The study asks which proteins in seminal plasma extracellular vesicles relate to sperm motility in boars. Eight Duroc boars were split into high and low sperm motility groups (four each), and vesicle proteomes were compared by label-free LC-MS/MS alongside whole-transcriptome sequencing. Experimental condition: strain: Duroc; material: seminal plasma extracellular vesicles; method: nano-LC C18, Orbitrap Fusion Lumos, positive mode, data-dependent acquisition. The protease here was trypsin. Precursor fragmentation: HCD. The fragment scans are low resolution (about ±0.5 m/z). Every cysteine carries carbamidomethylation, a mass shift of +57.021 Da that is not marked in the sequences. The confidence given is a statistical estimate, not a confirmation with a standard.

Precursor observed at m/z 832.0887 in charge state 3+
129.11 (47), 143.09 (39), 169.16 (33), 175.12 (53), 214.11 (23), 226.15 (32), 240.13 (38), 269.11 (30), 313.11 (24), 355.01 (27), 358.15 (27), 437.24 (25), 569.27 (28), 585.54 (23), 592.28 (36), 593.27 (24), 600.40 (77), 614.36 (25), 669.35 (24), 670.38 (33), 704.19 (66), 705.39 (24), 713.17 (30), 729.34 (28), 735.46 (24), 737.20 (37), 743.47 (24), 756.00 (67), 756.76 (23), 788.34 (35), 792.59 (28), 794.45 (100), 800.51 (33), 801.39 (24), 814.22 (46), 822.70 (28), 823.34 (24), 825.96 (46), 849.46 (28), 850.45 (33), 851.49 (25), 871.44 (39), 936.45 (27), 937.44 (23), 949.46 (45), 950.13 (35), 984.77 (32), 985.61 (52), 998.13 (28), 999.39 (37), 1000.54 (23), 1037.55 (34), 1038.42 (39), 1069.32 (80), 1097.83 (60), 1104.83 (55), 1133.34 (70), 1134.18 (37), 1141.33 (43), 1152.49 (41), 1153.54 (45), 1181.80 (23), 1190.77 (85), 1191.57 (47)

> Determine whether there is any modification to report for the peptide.
Nope.

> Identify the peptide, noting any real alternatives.
AAASGPAAGGEAPKASEAEAAEPAALTK
Certainty: very high

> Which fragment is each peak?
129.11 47 y1-H2O
143.09 39 b2
169.16 33 n/a
175.12 53 n/a
214.11 23 b3
226.15 32 n/a
240.13 38 n/a
269.11 30 n/a
313.11 24 n/a
355.01 27 n/a
358.15 27 b5
437.24 25 b6-H2O
569.27 28 b14^2 or a8
585.54 23 n/a
592.28 36 n/a
593.27 24 n/a
600.40 77 y6
614.36 25 y19^3
669.35 24 n/a
670.38 33 n/a
704.19 66 n/a
705.39 24 n/a
713.17 30 y23^3
729.34 28 y7
735.46 24 n/a
737.20 37 n/a
743.47 24 n/a
756.00 67 n/a
756.76 23 n/a
788.34 35 n/a
792.59 28 y16^2
794.45 100 n/a
800.51 33 y8
801.39 24 n/a
814.22 46 n/a
822.70 28 n/a
823.34 24 n/a
825.96 46 n/a
849.46 28 n/a
850.45 33 n/a
851.49 25 n/a
871.44 39 y9
936.45 27 n/a
937.44 23 n/a
949.46 45 y20^2
950.13 35 n/a
984.77 32 n/a
985.61 52 n/a
998.13 28 n/a
999.39 37 n/a
1000.54 23 n/a
1037.55 34 n/a
1038.42 39 n/a
1069.32 80 y23^2
1097.83 60 y24^2
1104.83 55 n/a
1133.34 70 n/a
1134.18 37 n/a
1141.33 43 y25^2
1152.49 41 n/a
1153.54 45 n/a
1181.80 23 n/a
1190.77 85 n/a
1191.57 47 n/a

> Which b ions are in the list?
b2, b3 and b5.

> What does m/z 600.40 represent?
m/z 600.40 corresponds to y6, i.e. the last 6 residues (PAALTK), charge 1+.

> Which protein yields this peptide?
Brain abundant membrane attached signal protein 1 (BASP1, A0A8D0PSH7), residues 112 to 139.